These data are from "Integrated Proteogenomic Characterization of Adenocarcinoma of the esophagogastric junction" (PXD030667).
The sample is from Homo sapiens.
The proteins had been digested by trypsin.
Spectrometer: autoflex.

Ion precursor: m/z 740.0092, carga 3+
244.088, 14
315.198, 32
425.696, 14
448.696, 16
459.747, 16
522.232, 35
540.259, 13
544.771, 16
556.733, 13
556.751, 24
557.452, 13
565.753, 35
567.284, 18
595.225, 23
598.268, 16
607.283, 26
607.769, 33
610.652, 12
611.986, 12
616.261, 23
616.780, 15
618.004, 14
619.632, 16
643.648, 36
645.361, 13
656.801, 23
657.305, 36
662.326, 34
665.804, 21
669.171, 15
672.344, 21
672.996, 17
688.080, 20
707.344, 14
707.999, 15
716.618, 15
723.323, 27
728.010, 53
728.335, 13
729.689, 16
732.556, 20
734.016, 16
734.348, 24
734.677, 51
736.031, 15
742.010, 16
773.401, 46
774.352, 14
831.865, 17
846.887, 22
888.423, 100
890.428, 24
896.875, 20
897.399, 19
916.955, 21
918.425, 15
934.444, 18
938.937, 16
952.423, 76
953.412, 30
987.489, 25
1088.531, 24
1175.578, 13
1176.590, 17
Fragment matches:
ion	m/z
y3+ +PAK	315.20
y6+ +DEI	672.34
y7+ +T	773.40
y8+ +D	888.42
y9+ +V	987.49
y10+ +T	1088.53
y10++	544.77
y11+ +S	1175.58
y17++	953.41
b7++	448.70
b8++ +F	522.23
b9++ +S	565.75
b10++ +T	616.26
b11++ +V	665.80
b12++ +D	723.32
b16++	952.42
b9-H2O++	556.75
b10-H3PO4++	567.28
b10-H2O++	607.28
b10-NH3++	607.77
b11-H2O++	656.80
b11-NH3++	657.31
b15-H3PO4++	846.89
prec-H3PO4+++	707.34
prec-H2O+++	734.02
prec-NH3+++	734.35
prec-NH3+++ iso1	734.68
y11+ iso1	1176.59
First choice: RRSDS[+79.9663]TLFSTVDTDEIPAK
Est. probability: 0.35
Competing matches: RRS[+79.9663]DSTLFSTVDTDEIPAK [0.35]; RRSDST[+79.9663]LFSTVDTDEIPAK [0.25]
Localization is not certain.
From protein: Sentrin-specific protease 2 (SENP2, Q9HC62) | Precursor neutral mass: 2217.006 Da